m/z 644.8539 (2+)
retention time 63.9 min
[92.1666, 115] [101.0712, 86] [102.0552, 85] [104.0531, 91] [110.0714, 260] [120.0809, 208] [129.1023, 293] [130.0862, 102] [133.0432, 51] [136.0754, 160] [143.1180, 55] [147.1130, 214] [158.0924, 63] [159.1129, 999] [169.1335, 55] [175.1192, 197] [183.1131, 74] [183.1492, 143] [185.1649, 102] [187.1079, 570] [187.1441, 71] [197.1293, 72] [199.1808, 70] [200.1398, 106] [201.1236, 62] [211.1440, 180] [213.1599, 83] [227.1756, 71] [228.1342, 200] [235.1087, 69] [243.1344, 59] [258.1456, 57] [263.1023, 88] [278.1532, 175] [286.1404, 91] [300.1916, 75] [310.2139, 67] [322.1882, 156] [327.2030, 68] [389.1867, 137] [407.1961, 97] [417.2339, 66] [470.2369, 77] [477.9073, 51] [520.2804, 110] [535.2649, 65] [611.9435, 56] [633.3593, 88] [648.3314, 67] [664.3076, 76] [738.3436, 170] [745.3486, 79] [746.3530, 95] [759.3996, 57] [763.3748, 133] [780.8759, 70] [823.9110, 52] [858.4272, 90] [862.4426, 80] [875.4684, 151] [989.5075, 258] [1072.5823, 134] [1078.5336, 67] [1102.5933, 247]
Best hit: SVLNNQLLEMK (confidence 99%)
PTMs: none; Formula: C55H97N15O18S; Intensity explained: 56%; Backbone bonds with an ion: 8 of 10; Source protein: CAP-Gly domain-containing linker protein 1 (Clip1, Q922J3); Location: 1157-1167; Residues the ladder does not order: S1-V2, N5-Q6
Ion assignments: 101.0712 (Q immonium), 102.0552 (E immonium), 104.0531 (M immonium), 129.1023 (y1-H2O), 130.0862 (y1-NH3), 147.1130 (y1), 159.1129 (a2), 185.1649 (int(VL-CO)), 187.1079 (b2), 199.1808 (int(LL-CO)), 200.1398 (int(LN-CO)), 213.1599 (int(VL)), 227.1756 (int(LL)), 228.1342 (int(LN)), 243.1344 (int(LE)), 278.1532 (y2), 300.1916 (b3), 327.2030 (int(VLN)), 389.1867 (y3-H2O), 407.1961 (y3), 470.2369 (int(LNNQ)), 520.2804 (y4), 633.3593 (y5), 875.4684 (y7), 989.5075 (y8), 1102.5933 (y9)

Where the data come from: Taxon: Mus musculus. Whole mouse brain lysed in SDC, reduced/alkylated, trypsin digested, HLB-SPE cleanup; Easy-nLC 1000 with 7 cm C18-AQ column, 12 or 120 min gradients, Q Exactive positive mode, top-15 DDA HCD. Sample conditions: material: brain tryptic digest; dose: 100 ng peptide injected. Enzyme used for proteolysis: trypsin. For these measurements the instrument was Q Exactive and fragmentation was done by HCD.